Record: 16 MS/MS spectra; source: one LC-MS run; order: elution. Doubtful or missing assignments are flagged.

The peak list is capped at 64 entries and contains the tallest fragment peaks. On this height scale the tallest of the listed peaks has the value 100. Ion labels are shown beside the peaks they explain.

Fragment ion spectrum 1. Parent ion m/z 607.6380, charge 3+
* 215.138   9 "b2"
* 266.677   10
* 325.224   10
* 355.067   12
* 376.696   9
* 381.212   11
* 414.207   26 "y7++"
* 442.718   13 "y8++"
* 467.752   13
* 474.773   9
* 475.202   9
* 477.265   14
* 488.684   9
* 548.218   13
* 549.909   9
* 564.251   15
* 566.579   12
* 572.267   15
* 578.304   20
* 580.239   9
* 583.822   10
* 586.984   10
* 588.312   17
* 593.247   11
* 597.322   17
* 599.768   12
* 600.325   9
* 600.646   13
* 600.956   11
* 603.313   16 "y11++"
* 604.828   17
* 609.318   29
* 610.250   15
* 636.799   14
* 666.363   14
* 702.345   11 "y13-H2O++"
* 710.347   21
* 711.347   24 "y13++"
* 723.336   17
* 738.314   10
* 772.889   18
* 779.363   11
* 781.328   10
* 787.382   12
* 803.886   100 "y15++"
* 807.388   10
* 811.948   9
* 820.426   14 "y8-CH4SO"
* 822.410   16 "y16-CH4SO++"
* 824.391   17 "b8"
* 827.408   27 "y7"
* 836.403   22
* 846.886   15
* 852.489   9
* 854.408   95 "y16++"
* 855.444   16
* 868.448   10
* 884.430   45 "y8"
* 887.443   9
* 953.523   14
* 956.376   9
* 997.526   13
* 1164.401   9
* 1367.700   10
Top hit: LTGQESHAIGPGM(ox)EHLK, probability 90%

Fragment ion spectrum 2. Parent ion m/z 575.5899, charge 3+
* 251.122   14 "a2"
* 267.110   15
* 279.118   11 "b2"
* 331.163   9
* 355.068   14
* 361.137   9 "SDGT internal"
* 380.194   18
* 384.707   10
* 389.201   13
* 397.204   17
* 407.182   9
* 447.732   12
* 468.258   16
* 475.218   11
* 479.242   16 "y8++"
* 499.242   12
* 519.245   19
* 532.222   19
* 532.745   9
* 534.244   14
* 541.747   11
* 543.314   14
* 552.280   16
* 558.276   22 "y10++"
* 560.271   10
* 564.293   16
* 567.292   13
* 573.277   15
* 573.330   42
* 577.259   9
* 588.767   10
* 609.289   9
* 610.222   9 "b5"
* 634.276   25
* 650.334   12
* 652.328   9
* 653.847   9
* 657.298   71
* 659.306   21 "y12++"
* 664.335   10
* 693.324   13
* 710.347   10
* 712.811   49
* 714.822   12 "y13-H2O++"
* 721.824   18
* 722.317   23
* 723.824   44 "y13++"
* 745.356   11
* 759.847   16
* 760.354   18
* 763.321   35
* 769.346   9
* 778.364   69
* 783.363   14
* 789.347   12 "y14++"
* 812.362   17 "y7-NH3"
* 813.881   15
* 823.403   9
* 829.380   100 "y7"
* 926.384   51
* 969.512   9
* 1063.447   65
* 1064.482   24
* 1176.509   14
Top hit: FMESDGTKPVNNDDR, probability 90%

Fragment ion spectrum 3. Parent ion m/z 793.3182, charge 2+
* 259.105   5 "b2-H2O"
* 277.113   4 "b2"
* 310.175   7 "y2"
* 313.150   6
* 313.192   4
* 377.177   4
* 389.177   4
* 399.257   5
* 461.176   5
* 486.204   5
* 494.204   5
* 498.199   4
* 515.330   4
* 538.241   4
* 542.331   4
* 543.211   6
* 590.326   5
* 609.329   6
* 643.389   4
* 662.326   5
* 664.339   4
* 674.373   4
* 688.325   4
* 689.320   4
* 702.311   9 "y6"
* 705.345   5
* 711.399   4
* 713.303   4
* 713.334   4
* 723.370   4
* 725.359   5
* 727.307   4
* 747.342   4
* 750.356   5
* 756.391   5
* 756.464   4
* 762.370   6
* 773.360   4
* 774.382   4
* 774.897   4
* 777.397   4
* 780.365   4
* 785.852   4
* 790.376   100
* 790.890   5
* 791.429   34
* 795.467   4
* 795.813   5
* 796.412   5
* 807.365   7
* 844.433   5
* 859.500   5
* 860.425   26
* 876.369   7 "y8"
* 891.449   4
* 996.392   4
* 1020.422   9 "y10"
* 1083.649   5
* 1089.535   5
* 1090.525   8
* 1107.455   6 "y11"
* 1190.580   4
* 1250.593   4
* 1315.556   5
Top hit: (ac)-SFSDSGSSSYGGDYK, probability 90%

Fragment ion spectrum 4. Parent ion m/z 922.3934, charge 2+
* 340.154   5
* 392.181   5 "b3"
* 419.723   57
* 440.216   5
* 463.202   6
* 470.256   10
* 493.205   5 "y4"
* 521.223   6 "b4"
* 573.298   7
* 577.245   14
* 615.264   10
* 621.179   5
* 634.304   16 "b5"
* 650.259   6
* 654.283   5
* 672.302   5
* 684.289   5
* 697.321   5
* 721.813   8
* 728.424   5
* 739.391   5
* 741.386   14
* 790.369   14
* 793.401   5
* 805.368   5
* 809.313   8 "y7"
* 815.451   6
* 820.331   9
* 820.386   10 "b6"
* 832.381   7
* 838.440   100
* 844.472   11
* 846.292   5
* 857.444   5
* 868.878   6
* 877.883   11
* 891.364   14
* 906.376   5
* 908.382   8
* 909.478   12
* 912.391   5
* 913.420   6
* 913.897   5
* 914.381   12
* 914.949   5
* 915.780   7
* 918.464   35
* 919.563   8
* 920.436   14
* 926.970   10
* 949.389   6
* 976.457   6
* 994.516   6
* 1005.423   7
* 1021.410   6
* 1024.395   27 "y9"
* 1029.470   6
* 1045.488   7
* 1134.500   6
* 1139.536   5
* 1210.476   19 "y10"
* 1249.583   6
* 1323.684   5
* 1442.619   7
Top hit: VEYELWTNSNDEC(cam)GK, probability 90%

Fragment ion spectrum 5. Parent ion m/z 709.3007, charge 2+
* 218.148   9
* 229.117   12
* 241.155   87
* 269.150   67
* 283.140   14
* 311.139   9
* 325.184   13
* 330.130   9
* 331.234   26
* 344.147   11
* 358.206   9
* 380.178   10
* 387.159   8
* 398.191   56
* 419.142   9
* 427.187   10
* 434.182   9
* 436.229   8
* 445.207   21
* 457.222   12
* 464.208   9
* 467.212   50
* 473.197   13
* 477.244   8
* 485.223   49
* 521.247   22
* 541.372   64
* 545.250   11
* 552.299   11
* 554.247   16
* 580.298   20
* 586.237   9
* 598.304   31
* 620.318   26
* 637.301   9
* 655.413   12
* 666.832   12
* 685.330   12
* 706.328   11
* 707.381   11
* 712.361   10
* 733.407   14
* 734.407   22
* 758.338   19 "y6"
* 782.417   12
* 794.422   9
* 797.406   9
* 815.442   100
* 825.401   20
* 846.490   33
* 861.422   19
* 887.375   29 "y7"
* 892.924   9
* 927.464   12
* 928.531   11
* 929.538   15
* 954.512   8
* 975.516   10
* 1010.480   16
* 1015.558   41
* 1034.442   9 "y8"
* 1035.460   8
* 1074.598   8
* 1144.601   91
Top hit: YGYFESDFFDK, probability 90%
Probably co-isolated: EVDEVLLVGGMTR, charge 2, m/z 709.37; its peaks: b2 229.117, b3 344.147, y5 521.247, y6 620.318, y7 733.407, y8 846.490, b9 954.512, y10 1074.598

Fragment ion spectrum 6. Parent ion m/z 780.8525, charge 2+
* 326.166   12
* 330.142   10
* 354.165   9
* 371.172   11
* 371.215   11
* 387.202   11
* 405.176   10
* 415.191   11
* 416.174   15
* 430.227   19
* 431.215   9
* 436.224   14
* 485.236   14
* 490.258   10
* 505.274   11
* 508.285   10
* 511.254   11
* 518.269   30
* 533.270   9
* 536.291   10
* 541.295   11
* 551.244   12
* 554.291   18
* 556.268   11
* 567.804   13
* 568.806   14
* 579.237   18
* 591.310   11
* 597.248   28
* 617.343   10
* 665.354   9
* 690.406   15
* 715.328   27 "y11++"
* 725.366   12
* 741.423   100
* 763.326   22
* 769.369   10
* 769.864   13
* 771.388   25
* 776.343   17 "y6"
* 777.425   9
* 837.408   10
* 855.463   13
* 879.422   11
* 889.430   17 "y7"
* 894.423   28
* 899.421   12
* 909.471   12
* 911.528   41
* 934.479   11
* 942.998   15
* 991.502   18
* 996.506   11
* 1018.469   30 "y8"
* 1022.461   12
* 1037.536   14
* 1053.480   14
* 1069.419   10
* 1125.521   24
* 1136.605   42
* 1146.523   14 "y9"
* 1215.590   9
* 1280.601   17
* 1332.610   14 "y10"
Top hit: MPWQELEDEIDR, probability 90%

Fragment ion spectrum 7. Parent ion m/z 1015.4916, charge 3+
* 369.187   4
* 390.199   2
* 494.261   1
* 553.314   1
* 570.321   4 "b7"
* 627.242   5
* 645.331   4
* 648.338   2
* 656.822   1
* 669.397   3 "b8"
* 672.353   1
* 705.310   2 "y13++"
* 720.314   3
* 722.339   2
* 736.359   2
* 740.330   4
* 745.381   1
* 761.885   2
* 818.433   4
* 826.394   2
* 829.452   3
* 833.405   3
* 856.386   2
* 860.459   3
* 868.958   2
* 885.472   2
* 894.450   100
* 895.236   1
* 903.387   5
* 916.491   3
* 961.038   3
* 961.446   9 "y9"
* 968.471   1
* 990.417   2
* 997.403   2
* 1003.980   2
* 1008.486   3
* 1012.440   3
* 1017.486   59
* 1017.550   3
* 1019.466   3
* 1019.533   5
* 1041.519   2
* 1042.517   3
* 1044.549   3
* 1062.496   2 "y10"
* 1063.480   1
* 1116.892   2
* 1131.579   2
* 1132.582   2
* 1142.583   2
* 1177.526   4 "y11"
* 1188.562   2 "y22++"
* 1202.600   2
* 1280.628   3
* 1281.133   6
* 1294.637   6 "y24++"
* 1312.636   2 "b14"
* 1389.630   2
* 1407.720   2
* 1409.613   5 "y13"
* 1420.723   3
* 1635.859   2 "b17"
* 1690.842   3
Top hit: AGASAVLVADNVDEPLITMDTPEEDVSSAK, probability 90%

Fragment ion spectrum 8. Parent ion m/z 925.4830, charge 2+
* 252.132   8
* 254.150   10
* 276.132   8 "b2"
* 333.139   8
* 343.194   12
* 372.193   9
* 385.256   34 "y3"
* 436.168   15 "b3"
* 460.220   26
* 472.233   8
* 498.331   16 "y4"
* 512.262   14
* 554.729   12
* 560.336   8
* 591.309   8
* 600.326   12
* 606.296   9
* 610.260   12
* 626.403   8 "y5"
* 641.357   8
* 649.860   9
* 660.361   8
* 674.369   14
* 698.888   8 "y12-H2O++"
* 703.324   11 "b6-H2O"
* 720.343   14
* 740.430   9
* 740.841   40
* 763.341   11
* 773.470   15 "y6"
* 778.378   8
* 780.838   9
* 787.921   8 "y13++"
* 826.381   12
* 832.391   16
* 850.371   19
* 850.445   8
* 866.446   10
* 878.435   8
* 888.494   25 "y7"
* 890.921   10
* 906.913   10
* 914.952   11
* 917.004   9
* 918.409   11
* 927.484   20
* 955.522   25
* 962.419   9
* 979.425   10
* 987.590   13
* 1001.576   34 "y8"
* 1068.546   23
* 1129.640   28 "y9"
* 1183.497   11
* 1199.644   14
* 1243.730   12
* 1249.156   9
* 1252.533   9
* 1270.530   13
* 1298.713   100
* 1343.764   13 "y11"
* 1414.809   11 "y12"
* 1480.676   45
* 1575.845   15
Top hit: FQC(cam)ATLQLDFQLPIR, probability 99%

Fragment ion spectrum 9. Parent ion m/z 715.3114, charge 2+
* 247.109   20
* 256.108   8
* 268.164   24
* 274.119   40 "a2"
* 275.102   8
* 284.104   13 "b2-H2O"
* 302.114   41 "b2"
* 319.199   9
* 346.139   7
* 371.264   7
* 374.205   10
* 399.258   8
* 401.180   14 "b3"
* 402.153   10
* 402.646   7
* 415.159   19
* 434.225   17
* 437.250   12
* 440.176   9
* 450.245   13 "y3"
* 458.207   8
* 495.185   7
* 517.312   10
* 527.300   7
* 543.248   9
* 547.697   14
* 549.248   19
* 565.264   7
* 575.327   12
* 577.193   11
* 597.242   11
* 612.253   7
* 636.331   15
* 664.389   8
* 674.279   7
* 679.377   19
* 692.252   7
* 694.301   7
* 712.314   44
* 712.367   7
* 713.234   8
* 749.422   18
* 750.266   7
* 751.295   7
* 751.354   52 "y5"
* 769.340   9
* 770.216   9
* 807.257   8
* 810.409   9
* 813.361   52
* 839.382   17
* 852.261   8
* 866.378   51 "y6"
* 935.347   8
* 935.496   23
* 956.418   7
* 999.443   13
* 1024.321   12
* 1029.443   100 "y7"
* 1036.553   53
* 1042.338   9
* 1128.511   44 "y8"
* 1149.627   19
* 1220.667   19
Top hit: DWVYDWDFQR, probability 99%

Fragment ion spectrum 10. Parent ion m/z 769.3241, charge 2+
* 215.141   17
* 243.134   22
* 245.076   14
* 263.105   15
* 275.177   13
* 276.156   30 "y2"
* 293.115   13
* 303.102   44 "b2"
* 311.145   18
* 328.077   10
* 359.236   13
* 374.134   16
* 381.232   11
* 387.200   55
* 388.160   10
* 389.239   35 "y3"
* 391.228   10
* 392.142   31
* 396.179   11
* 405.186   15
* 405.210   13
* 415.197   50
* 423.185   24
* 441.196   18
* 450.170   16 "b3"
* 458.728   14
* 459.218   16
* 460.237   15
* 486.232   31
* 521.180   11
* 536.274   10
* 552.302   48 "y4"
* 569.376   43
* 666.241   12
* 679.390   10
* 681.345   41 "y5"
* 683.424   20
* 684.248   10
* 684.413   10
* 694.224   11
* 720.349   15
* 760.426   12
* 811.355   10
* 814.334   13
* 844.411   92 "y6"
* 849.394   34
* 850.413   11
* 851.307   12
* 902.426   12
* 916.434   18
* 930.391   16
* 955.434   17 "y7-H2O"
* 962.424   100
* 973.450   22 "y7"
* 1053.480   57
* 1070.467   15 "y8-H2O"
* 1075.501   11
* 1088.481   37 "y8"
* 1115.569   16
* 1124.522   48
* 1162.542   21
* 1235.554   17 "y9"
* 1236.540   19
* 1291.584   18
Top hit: (ac)-MEFDEYEYLEK, probability 99%

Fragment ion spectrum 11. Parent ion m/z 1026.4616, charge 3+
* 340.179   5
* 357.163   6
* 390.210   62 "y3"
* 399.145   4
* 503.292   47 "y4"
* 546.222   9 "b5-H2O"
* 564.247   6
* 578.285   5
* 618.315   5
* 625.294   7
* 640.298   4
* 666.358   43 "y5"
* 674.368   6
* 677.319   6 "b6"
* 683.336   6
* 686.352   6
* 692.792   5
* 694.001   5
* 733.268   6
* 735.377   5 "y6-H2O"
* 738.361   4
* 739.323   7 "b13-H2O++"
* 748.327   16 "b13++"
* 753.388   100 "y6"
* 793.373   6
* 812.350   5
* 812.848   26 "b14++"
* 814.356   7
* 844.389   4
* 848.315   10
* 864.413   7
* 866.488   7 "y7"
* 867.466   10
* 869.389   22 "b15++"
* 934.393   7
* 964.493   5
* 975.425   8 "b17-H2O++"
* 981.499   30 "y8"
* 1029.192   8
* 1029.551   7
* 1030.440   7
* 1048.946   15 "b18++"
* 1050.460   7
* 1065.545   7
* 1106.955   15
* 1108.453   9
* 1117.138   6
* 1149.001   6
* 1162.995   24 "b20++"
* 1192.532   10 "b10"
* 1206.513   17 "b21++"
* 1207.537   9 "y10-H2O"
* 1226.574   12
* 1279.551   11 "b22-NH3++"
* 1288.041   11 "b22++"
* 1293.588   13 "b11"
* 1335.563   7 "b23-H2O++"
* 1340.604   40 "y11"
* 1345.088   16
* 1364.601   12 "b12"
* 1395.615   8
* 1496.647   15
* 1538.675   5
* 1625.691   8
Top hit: DFETAIQHYSTAMEIDDEDISYITNR, probability 99%

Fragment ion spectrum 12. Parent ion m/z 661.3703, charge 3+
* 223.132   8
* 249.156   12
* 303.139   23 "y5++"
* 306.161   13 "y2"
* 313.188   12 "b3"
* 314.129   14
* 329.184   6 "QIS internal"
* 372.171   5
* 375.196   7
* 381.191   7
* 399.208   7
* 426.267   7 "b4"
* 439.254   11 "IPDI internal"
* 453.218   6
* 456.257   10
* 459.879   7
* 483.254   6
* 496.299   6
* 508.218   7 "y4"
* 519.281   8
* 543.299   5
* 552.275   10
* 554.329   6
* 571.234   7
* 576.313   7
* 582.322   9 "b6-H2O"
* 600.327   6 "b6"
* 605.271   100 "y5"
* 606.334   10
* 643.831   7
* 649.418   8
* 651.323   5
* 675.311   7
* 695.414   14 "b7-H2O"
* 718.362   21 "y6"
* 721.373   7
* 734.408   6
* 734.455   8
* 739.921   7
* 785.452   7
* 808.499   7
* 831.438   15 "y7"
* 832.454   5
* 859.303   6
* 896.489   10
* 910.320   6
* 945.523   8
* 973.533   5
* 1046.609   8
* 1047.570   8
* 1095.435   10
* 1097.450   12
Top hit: ALQISSIPDILLLPSDMR, probability 90%

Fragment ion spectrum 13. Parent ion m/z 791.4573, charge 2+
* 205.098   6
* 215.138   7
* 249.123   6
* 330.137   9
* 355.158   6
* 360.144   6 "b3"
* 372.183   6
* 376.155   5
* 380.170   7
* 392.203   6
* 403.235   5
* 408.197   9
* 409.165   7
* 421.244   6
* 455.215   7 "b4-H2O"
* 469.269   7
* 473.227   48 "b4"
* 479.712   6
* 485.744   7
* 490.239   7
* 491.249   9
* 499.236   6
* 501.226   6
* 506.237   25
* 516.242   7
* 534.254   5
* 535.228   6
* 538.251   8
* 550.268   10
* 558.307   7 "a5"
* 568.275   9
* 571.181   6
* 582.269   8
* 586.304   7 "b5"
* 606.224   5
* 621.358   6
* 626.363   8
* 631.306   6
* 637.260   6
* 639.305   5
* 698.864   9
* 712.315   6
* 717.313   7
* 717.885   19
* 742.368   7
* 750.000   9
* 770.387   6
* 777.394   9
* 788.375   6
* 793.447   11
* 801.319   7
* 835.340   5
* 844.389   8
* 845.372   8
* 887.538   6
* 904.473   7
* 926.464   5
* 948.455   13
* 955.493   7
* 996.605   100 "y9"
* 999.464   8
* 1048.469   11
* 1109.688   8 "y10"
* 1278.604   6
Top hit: TEELLPLLDILANK, probability 60%

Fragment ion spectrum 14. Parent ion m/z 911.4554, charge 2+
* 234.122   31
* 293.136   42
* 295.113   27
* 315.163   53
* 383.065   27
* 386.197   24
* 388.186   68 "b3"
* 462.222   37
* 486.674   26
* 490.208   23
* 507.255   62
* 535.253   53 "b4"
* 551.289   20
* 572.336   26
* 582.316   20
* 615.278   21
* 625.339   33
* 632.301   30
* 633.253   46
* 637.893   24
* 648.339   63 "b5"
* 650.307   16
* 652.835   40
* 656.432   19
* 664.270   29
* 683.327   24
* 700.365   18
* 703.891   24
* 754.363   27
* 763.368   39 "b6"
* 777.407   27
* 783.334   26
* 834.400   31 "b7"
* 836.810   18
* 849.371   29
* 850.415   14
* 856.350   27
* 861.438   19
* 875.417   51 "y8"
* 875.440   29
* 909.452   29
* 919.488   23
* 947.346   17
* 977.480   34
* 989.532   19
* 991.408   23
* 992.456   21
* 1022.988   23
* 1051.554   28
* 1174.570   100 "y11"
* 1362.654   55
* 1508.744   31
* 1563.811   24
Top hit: (pyro)-QLYFIDAIDENGAITR, probability 90%

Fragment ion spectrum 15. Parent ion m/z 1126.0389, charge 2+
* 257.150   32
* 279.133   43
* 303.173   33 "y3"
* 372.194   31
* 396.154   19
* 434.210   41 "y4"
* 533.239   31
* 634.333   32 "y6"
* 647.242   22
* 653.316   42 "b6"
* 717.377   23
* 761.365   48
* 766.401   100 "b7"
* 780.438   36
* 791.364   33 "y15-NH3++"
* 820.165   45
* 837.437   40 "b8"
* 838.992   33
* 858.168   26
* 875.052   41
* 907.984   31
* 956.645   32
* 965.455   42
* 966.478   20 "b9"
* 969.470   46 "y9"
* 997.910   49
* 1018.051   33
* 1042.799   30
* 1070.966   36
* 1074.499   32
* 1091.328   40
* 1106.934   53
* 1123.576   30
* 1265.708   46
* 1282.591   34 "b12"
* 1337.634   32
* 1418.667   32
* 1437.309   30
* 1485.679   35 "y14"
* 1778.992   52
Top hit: (pyro)-QLVVDDIAEANMTFSSLMGAR, probability 90%

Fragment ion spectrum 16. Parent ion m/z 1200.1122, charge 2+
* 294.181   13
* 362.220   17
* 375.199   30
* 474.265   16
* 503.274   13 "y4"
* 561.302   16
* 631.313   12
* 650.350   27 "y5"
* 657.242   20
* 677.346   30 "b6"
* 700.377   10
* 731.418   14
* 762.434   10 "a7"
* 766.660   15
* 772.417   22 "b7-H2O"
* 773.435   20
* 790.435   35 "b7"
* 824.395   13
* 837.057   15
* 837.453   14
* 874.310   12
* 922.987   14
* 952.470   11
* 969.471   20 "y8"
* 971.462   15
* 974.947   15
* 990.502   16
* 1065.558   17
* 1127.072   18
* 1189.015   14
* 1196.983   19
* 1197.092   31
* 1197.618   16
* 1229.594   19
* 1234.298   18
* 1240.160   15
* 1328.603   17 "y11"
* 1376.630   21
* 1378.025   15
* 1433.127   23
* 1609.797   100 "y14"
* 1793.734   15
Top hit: ASILYELPLAEMVGDFFDQLK, probability 90%

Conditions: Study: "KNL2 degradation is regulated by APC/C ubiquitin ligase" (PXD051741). Organism: Arabidopsis thaliana. GS-tagged KNL2 was affinity-purified on IgG magnetic beads from PSB-D cell extracts, separated by SDS-PAGE, and the gel lanes were sliced and digested in-gel with trypsin. Peptides were run on a C18 nanoLC coupled to a maXis plus UHR-QTOF with DDA and CID. The digest was prepared with trypsin. The experiment used maXis as its mass spectrometer.